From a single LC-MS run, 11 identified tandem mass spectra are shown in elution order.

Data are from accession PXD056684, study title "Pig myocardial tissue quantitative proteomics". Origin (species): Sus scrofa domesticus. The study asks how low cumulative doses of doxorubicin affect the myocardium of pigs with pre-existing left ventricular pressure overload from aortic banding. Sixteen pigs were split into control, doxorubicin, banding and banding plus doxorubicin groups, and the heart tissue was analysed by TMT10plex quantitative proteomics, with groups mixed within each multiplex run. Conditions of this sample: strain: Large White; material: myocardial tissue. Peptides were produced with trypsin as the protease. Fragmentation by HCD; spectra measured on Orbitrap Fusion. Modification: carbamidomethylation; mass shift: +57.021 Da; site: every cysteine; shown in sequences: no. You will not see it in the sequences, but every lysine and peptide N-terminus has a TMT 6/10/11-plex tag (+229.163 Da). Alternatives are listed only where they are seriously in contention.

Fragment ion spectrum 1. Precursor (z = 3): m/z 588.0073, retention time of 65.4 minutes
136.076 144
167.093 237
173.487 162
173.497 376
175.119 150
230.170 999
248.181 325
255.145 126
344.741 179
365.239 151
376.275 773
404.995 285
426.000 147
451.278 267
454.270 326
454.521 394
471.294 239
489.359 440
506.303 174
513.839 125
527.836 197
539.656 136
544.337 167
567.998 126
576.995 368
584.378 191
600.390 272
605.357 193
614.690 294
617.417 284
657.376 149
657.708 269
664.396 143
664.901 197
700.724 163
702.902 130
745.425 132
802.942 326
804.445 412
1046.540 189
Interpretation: EKPQIICYPR
Confidence: very likely, 90%
Formula: C74[13C]8H134N18[15N]2O20S; Calculated mass: 1761.0013 Da
Peaks accounted for: y1 = 175.12; y8 = 1046.54; b4^2 = 471.29; b5^2 = 527.84; b6^2 = 584.38; b7^2 = 664.40; y2-NH3 = 255.15; immonium Y = 136.08; intact tag = 230.17; b7^2 13C = 664.90

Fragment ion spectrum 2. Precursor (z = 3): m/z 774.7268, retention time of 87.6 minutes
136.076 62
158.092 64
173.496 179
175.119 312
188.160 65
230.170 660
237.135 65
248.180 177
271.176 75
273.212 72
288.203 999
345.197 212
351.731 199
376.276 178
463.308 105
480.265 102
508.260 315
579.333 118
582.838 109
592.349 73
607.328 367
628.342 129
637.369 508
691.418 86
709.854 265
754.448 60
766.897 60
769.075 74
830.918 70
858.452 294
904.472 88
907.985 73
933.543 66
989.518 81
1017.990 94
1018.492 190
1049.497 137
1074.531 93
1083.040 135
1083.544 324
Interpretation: YTCKYEDLETSADLR
Confidence: very likely, 90%
Formula: C95[13C]8H162N22[15N]2O34S; Calculated mass: 2321.1615 Da
Peaks accounted for: y1 = 175.12; y2 = 288.20; y8 = 904.47; b7^2 = 709.85; b9^2 = 830.92; b13^2 = 1017.99; b14^2 = 1074.53; y1-NH3 = 158.09; y2-NH3 = 271.18; immonium Y = 136.08; intact tag = 230.17; b13^2 13C = 1018.49
Another precursor seems to contribute: DYVPTEDSPRLEVESK, 3+, precursor 774.75. Ions: y1 = 376.28; y2 = 463.31; b2 = 508.26; y3 = 592.35; b3 = 607.33; y4 = 691.42; y6 = 933.54; b7 = 1049.50

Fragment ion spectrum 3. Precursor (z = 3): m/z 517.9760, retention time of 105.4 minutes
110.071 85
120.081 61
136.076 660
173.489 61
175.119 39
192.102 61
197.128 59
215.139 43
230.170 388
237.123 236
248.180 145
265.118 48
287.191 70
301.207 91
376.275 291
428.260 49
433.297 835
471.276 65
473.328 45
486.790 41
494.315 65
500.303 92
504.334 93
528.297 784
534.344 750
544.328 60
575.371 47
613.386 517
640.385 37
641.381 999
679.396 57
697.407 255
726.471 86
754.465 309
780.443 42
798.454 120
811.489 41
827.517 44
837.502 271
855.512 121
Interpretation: GPSGLLTYTGK
Confidence: near certain, 99%
Formula: C65[13C]8H120N14[15N]2O20; Calculated mass: 1550.9074 Da
Peaks accounted for: y1 = 376.28; y2 = 433.30; y3 = 534.34; y4 = 697.41; y5 = 798.45; b1 = 287.19; b3 = 471.28; b4 = 528.30; b5 = 641.38; b6 = 754.47; b7 = 855.51; y4-H2O = 679.40; y5-H2O = 780.44; b7-H2O = 837.50; a4 = 500.30; a5 = 613.39; a6 = 726.47; a7 = 827.52; internal LT-H2O = 197.13; internal LT = 215.14; internal TY-CO = 237.12; internal TY = 265.12; immonium Y = 136.08; intact tag = 230.17

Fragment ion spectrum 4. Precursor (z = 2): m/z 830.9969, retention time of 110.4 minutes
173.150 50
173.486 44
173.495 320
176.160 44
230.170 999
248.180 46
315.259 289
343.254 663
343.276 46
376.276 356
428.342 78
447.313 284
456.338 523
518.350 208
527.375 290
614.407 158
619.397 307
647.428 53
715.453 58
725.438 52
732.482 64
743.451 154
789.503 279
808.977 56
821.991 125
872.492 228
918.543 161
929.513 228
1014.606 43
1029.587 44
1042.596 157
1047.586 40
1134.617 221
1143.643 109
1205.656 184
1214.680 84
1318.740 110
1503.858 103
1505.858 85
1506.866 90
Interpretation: LLASEEGITAAK
Confidence: near certain, 99%
Formula: C68[13C]8H131N15[15N]2O23; Calculated mass: 1659.9813 Da
Peaks accounted for: y1 = 376.28; y2 = 447.31; y3 = 518.35; y4 = 619.40; y5 = 732.48; y6 = 789.50; y7 = 918.54; y8 = 1047.59; y9 = 1134.62; y10 = 1205.66; y11 = 1318.74; b1 = 343.25; b2 = 456.34; b3 = 527.38; b4 = 614.41; b5 = 743.45; b6 = 872.49; b7 = 929.51; b8 = 1042.60; b9 = 1143.64; b10 = 1214.68; y5-NH3 = 715.45; b5-H2O = 725.44; a1 = 315.26; a2 = 428.34; a8 = 1014.61; p-H2O^2 = 821.99; intact tag = 230.17

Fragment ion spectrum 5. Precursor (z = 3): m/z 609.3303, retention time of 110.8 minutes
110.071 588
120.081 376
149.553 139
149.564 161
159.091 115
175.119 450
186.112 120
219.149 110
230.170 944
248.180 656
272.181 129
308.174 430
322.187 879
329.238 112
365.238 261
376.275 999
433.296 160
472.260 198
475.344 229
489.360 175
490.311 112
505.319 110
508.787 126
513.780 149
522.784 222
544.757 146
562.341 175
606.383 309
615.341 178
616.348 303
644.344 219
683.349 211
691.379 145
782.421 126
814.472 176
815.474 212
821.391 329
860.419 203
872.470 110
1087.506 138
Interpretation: RGGDLTNTVFVDFR
Confidence: very likely, 90%
Formula: C78[13C]4H129N22[15N]O24; Calculated mass: 1824.9685 Da
Peaks accounted for: y1 = 175.12; y2 = 322.19; y5 = 683.35; y6 = 782.42; b4 = 615.34; b4^2 = 308.17; b7^2 = 472.26; b8^2 = 522.78; b8-H2O^2 = 513.78; immonium F = 120.08; intact tag = 230.17

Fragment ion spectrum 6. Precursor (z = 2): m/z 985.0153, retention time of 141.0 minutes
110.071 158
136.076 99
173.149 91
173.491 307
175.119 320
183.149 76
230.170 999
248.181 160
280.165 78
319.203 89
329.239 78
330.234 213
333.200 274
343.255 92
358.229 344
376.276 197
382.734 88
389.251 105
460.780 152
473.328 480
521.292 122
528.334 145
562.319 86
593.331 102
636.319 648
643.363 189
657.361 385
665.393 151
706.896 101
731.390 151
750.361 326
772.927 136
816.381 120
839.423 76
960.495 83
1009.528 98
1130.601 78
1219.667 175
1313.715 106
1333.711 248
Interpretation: VTWDSSFCAVNPK
Confidence: very likely, 90%
Formula: C83[13C]8H139N19[15N]2O25S; Calculated mass: 1968.0181 Da
Peaks accounted for: y1 = 376.28; y2 = 473.33; b1 = 329.24; b4 = 731.39; intact tag = 230.17
Another precursor seems to contribute: QYNNPIGLYSAETLR, 2+, precursor 984.52. Ions: y1 = 175.12; y3 = 389.25; b2 = 521.29; y7 = 839.42; y9 = 1009.53; y11 = 1219.67; y12 = 1333.71

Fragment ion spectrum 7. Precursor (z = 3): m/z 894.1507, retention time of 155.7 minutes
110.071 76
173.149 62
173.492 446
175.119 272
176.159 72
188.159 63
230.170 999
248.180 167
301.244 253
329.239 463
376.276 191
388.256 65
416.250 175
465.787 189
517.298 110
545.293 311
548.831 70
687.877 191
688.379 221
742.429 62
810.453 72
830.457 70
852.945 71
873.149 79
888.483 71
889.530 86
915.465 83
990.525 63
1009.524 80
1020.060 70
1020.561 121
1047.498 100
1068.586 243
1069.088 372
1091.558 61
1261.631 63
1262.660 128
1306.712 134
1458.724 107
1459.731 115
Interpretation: WEPPKYDGGSQVTNYIVLR
Confidence: very likely, 90%
Formula: C118[13C]8H192N28[15N]2O34; Calculated mass: 2679.4426 Da
Peaks accounted for: y1 = 175.12; y12 = 1306.71; y16^2 = 1020.06; y17^2 = 1068.59; b1 = 416.25; b2 = 545.29; b5^2 = 548.83; b7^2 = 687.88; b14^2 = 1009.52; a1 = 388.26; a2 = 517.30; p-NH3^3 = 888.48; internal PPKYD = 830.46; intact tag = 230.17; b7^2 13C = 688.38; y16^2 13C = 1020.56; y17^2 13C = 1069.09

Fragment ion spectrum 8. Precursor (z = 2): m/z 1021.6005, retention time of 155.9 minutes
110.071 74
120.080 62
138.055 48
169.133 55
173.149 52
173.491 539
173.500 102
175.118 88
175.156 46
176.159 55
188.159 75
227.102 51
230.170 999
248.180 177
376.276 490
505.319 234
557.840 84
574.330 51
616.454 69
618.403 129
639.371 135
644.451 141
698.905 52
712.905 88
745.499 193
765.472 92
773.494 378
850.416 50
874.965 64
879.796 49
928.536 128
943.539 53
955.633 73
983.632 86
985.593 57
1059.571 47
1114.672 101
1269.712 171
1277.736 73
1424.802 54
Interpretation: GKEPLMYFIEK
Confidence: near certain, 99%
Formula: C88[13C]12H159N16[15N]3O23S; Calculated mass: 2041.1891 Da
Peaks accounted for: y1 = 376.28; y2 = 505.32; y3 = 618.40; y4 = 765.47; y5 = 928.54; y6 = 1059.57; y8 = 1269.71; b2 = 644.45; b3 = 773.49; b5 = 983.63; b6 = 1114.67; b6^2 = 557.84; b7 = 1277.74; b7^2 = 639.37; b8 = 1424.80; b8^2 = 712.91; a2 = 616.45; a3 = 745.50; a5 = 955.63; internal EP = 227.10; immonium F = 120.08; intact tag = 230.17

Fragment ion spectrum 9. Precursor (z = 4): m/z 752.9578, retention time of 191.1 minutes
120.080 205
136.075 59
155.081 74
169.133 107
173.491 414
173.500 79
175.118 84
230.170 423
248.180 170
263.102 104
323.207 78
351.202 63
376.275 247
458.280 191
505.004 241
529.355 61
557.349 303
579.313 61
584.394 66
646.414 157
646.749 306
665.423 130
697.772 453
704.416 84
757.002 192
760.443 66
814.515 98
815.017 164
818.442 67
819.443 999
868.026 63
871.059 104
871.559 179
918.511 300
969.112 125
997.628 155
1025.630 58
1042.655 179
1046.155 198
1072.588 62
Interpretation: VEVFDVPGPVLDLKPVVTNRK
Confidence: near certain, 99%
Formula: C131[13C]12H237N30[15N]3O36; Calculated mass: 3007.8043 Da
Peaks accounted for: y1 = 376.28; y3 = 646.41; y7 = 1042.66; y9^2 = 757.00; y9^3 = 505.00; y10^2 = 814.52; y11^2 = 871.06; y13^2 = 969.11; y14^2 = 997.63; y14^3 = 665.42; y15^2 = 1046.16; y15^3 = 697.77; b2 = 458.28; b3 = 557.35; b4 = 704.42; b5 = 819.44; b6 = 918.51; b8 = 1072.59; y7-NH3 = 1025.63; a3 = 529.36; internal PG = 155.08; internal FD = 263.10; internal VPGP = 351.20; internal PGPVLD = 579.31; immonium F = 120.08; intact tag = 230.17; y10^2 13C = 815.02; y11^2 13C = 871.56

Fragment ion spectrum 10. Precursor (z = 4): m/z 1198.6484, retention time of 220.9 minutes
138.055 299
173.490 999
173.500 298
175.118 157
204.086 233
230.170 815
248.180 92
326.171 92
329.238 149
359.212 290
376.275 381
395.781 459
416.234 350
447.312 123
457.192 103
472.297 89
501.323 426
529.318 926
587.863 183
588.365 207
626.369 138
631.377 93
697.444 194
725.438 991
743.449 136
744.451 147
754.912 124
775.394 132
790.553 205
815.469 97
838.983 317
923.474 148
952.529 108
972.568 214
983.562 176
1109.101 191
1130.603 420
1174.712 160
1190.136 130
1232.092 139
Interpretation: EGIPVPPPDTSKPLGPDDAIDALSLDLTCSSPTADGKK
Confidence: very likely, 90%
Formula: C199[13C]16H352N46[15N]4O69S; Calculated mass: 4790.5711 Da
Peaks accounted for: y1 = 376.28; y3 = 790.55; y3^2 = 395.78; y7 = 1174.71; y7^2 = 587.86; y8^2 = 631.38; y10^2 = 754.91; y37^4 = 1109.10; b1 = 359.21; b2 = 416.23; b3 = 529.32; b4 = 626.37; b5 = 725.44; b12^2 = 838.98; b15^2 = 972.57; a3 = 501.32; a5 = 697.44; intact tag = 230.17; y7^2 13C = 588.37

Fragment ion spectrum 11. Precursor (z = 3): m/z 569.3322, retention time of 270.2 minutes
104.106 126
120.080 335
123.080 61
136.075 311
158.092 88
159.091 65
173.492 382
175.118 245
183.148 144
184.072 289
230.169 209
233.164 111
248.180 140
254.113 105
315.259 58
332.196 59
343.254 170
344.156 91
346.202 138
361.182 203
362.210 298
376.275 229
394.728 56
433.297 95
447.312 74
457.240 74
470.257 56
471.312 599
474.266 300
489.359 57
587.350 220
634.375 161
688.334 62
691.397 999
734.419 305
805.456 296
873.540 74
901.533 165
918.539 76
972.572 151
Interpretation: LQYGPLAFILGER
Confidence: near certain, 99%
Formula: C78[13C]4H129N18[15N]O20; Calculated mass: 1704.9766 Da
Peaks accounted for: y1 = 175.12; y3 = 361.18; y4 = 474.27; y5 = 587.35; y6 = 734.42; y7 = 805.46; y8 = 918.54; b1 = 343.25; b2 = 471.31; b3 = 634.38; b4 = 691.40; b6 = 901.53; b7 = 972.57; y1-NH3 = 158.09; y3-NH3 = 344.16; y4-NH3 = 457.24; a1 = 315.26; a6 = 873.54; internal LAF = 332.20; immonium F = 120.08; immonium Y = 136.08; intact tag = 230.17